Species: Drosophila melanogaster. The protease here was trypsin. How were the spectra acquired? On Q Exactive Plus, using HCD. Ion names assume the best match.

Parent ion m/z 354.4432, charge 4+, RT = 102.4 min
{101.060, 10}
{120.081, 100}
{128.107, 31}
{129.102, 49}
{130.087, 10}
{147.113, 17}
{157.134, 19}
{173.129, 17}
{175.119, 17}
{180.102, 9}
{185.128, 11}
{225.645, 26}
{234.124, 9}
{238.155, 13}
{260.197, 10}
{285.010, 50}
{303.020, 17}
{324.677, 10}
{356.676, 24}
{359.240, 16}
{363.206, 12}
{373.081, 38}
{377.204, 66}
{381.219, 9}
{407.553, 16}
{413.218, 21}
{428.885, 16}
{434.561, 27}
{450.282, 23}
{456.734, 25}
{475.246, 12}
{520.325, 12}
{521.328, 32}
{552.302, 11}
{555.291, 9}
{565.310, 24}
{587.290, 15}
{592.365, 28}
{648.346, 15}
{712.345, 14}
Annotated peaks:
y1 +K: 147.113
y3 +FR: 450.282
y3++: 225.645
y4 +D: 565.310
y5 +M(ox): 712.345
y5++: 356.676
y6++ +L: 413.218
y7++ +S: 456.734
y9++ +NF: 587.290
y10+++ +K: 434.561
y1-H2O: 129.102
y1-NH3: 130.087
y5-CH4SO: 648.346
y5-CH4SO++: 324.677
y6-CH4SO++: 381.219
y9-CH4SO++: 555.291
imm F: 120.081
Rank 1: IKNFSLM(ox)DFRK (confidence 99%)
Mods: oxidation on M7 | Monoisotopic mass: 1413.7439 Da | Mass error: -0.1 ppm | Intensity explained: 47% | Cleavages seen: 8 of 10